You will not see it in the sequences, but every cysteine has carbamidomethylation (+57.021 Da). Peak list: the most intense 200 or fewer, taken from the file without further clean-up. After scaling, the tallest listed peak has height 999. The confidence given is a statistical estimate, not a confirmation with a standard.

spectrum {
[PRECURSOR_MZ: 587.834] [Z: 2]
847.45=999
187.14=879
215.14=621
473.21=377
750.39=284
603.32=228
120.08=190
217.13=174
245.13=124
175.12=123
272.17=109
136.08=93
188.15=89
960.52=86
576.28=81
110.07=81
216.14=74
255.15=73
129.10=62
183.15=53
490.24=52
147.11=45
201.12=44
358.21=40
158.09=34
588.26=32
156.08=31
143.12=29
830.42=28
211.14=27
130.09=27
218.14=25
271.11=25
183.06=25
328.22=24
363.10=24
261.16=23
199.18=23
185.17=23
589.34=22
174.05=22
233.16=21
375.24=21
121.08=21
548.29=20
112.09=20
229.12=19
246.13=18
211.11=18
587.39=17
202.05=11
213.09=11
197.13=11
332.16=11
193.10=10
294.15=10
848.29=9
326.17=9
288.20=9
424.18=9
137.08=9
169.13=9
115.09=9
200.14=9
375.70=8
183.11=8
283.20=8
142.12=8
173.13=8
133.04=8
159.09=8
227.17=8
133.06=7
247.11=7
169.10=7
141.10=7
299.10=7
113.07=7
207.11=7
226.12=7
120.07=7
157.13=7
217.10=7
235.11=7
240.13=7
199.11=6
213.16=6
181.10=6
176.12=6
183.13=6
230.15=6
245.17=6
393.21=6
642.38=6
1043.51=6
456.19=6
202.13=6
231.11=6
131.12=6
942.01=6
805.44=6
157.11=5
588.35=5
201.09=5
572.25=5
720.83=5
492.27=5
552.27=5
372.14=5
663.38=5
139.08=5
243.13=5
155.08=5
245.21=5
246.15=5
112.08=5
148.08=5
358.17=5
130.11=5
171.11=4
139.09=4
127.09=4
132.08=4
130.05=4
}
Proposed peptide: TLLPFLW[Dioxidation]PR
Certainty: 90%
Alternative assignments: none close
Modified residues: dioxidation on W7; Monoisotopic mass: 1173.6546 Da; Neutral mass: 1173.653 Da; Residues the ladder does not order: T1-L2
Fragment annotation: y6 (847.45), a2 (187.14), b2 (215.14), y3-NH3 (473.21), y5 (750.39), y4 (603.32), imm F (120.08), int. PF-CO (217.13), int. PF (245.13), y1 (175.12), y2 (272.17), a2 isotope (188.15), y7 (960.52), int. PFLW[Dioxidation] (576.28), b2 isotope (216.14), y2-NH3 (255.15), int. LP-CO (183.15), y3 (490.24), int. LPF (358.21), y1-NH3 (158.09), y6-NH3 (830.42), int. LP (211.14), int. PF-CO isotope (218.14), b3 (328.22), int. FL (261.16), int. LL-CO (199.18), int. FL-CO (233.16), imm F isotope (121.08), imm R-NH3 (112.09), int. PF isotope (246.13), b2-H2O (197.13), int. LW[Dioxidation] (332.16), y5++ (375.70), imm W (159.09), int. LL (227.17), y1 isotope (176.12), y1-H2O (157.11)

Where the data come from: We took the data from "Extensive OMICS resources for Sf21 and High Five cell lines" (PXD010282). Organisms in this study: Spodoptera frugiperda and Trichoplusia ni. Sample conditions: strain: Sf21; material: cells; extract: tryptic peptides, high pH reversed-phase prefractionated; method: MaxQuant Andromeda peak list, HCD FTMS. Cleaved with trypsin. Note that fragments of known charge are reported as if singly charged.